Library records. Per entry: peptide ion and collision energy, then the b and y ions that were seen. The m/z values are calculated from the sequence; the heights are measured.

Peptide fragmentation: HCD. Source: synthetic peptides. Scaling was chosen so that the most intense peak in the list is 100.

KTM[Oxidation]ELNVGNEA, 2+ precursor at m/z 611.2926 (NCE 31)
219.098   21 [y2]
367.181   27 [b6++]
377.185   27 [b3]
390.162   20 [y4]
566.769   46 [b10++]
619.312   48 [b5]
733.355   100 [b6]
832.423   74 [b7]
889.445   56 [b8]
1003.488   84 [b9]

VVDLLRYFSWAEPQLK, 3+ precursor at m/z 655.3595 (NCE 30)
147.113   4 [y1]
199.144   16 [b2]
260.197   4 [y2]
314.171   8 [b3]
348.724   1 [b6++]
388.255   1 [y3]
427.255   1 [b4]
436.237   1 [y7++]
485.308   29 [y4]
614.351   6 [y5]
685.388   16 [y6]
696.440   2 [b6]
712.870   4 [y11++]
740.385   1 [b12++]
769.412   12 [y12++]
825.954   14 [y13++]
859.504   4 [b7]
871.467   6 [y7]
883.467   100 [y14++]
933.001   19 [y15++]
958.499   7 [y8]
1006.572   3 [b8]
1093.604   6 [b9]
1105.568   1 [y9]
1268.631   1 [y10]
1279.683   1 [b10]

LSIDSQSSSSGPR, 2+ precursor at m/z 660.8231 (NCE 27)
175.119   1 [y1]
201.123   45 [b2]
272.172   5 [y2]
314.207   3 [b3]
329.193   13 [y3]
339.164   1 [y7++]
416.225   11 [y4]
429.234   23 [b4]
446.710   6 [y9++]
503.257   17 [y5]
516.266   6 [b5]
560.765   32 [y11++]
590.289   32 [y6]
604.281   11 [y12++]
644.325   5 [b6]
677.321   82 [y7]
731.357   3 [b7]
805.380   37 [y8]
818.389   1 [b8]
892.412   66 [y9]
992.453   1 [b10]
1007.439   100 [y10]
1120.523   22 [y11]
1207.555   12 [y12]

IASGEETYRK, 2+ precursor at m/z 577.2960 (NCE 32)
147.113   12 [y1]
185.128   36 [b2]
441.719   14 [y7++]
485.235   58 [y8++]
520.754   52 [y9++]
567.325   23 [y4]
696.367   19 [y5]
825.410   10 [y6]
882.432   25 [y7]
969.464   100 [y8]
1040.501   33 [y9]

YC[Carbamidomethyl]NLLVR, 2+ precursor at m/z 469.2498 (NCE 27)
175.119   11 [y1]
274.187   11 [y2]
324.101   26 [b2]
387.271   19 [y3]
387.718   10 [y6++]
438.144   6 [b3]
500.355   17 [y4]
551.228   3 [b4]
614.398   100 [y5]
664.312   1 [b5]
763.381   1 [b6]
774.429   51 [y6]

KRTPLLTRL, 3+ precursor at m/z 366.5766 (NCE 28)
132.102   1 [y1]
143.105   1 [b2++]
193.629   1 [b3++]
195.129   1 [y3++]
242.156   5 [b4++]
251.671   3 [y4++]
285.203   18 [b2]
288.203   3 [y2]
298.698   7 [b5++]
355.240   2 [b6++]
356.739   3 [y6++]
386.251   2 [b3]
389.251   79 [y3]
405.763   1 [b7++]
407.263   1 [y7++]
483.304   1 [b4]
485.314   11 [y8++]
502.335   100 [y4]
596.388   7 [b5]
615.419   12 [y5]
709.472   1 [b6]
712.472   2 [y6]
813.519   1 [y7]

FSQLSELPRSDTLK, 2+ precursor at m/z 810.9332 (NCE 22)
147.113   35 [y1]
260.197   18 [y2]
361.245   62 [y3]
363.166   38 [b3]
476.250   22 [b4]
563.304   7 [y5]
629.854   10 [y11++]
681.338   10 [b12++]
692.325   17 [b6]
693.883   58 [y12++]
737.399   30 [y13++]
805.409   35 [b7]
816.457   100 [y7]
929.541   44 [y8]
1058.584   30 [y9]
1145.616   69 [y10]
1258.700   28 [y11]
1260.622   43 [b11]
1474.754   28 [b13]

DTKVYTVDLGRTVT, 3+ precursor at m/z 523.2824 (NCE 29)
120.066   28 [y1]
217.082   5 [b2]
219.134   1 [y2]
323.698   10 [y6++]
345.177   7 [b3]
354.682   5 [b6++]
381.211   9 [y7++]
404.216   1 [b7++]
444.245   19 [b4]
461.729   3 [b8++]
476.283   4 [y4]
533.304   100 [y5]
607.309   15 [b5]
624.833   4 [b11++]
646.388   43 [y6]
675.357   13 [b12++]
676.383   4 [y12++]
708.356   41 [b6]
724.891   7 [b13++]
761.415   98 [y7]
807.425   8 [b7]
860.484   6 [y8]
922.452   25 [b8]
961.531   1 [y9]